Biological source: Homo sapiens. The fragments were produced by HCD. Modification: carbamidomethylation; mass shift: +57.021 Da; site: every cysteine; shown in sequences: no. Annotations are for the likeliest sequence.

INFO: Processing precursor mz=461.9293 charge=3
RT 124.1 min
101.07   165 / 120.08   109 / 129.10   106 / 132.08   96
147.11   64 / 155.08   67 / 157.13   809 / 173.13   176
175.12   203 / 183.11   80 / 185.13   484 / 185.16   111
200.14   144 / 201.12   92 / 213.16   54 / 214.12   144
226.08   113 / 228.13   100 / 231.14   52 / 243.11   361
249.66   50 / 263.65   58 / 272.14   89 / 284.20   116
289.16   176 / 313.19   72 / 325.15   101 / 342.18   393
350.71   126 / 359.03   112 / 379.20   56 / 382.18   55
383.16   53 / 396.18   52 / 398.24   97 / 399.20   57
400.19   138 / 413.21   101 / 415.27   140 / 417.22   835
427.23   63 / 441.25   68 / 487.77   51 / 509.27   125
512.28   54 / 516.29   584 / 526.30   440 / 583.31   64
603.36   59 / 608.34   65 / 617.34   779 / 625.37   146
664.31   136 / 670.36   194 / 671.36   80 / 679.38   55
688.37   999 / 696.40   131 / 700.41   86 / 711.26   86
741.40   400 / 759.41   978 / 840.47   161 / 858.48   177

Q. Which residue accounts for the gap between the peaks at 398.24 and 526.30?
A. The peaks are 128.06 apart, matching glutamine (Q) with residue mass 128.06.

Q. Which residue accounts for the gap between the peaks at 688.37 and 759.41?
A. The two peaks differ by 71.04; this matches alanine (A), residue mass 71.04.

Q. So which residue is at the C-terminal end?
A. R = arginine.

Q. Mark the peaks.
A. y1 +R at 175.12, y2 +N at 289.16, y3 +Q at 417.22, y4 +V at 516.29, y5 +T at 617.34, y6 +A at 688.37, y7 +A at 759.41, y8 +V at 858.48, b2 +AL at 185.13, b3 +V at 284.20, b4 +N at 398.24, b5 +Q at 526.30, b6 +V at 625.37, b7 +A at 696.40, y2-NH3 at 272.14, y3-NH3 at 400.19, y6-H2O at 670.36, y7-H2O at 741.40, y8-H2O at 840.47, b5-NH3 at 509.27, b6-NH3 at 608.34, b7-NH3 at 679.38, a2 at 157.13, internal TV-CO at 173.13, internal TV-H2O at 183.11, internal LV-CO at 185.16, internal QV-CO at 200.14, internal TV at 201.12, internal LV at 213.16, internal VN at 214.12, internal QV at 228.13, internal NQ at 243.11, internal VNQ at 342.18, internal VNQV at 441.25, imm. Q at 101.07

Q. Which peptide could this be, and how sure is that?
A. ALVNQVAATVQNR 99%

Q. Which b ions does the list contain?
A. b2, b3, b4, b5, b6 and b7.

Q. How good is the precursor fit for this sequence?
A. The calculated m/z is 461.9283, so the error is +2.2 ppm.

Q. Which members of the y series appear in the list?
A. y1, y2, y3, y4, y5, y6, y7 and y8.

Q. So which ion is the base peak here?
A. The peak at m/z 688.37 belongs to y6, i.e. the last 6 residues (ATVQNR), charge 1+.